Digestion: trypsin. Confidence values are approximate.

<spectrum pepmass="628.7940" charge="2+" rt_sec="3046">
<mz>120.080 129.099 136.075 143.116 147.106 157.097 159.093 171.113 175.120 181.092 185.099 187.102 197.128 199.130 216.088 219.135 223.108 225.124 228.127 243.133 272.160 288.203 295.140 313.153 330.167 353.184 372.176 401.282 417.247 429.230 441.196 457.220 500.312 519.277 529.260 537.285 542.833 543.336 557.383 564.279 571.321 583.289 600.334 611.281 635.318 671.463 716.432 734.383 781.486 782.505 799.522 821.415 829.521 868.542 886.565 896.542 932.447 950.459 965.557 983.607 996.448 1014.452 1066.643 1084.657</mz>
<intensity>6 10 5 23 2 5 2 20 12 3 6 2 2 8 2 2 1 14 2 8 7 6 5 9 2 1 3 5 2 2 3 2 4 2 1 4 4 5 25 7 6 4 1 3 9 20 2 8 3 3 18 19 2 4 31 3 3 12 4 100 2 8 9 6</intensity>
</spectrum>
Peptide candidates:
  (ac)-SIESYAM(ox)ELR | 99%
Elemental formula: C53H85N13O20S | Calculated mass: 1255.5755 Da | Precursor error: -1.6 ppm | Backbone bonds with an ion: 7 of 9 | Order not fixed by the main ion series: S1-I2, S4-Y5
Fragment assignments:
imm. Y 136.075
y1 175.120
b2-18 225.124
b2 243.133
y2 288.203
b3 372.176
y3 417.247
b4-18 441.196
y4 564.279
y5-64 571.321
y5 635.318
y6-64 734.383
y7-64 821.415
y8-64 950.459
y8-18 996.448
y8 1014.452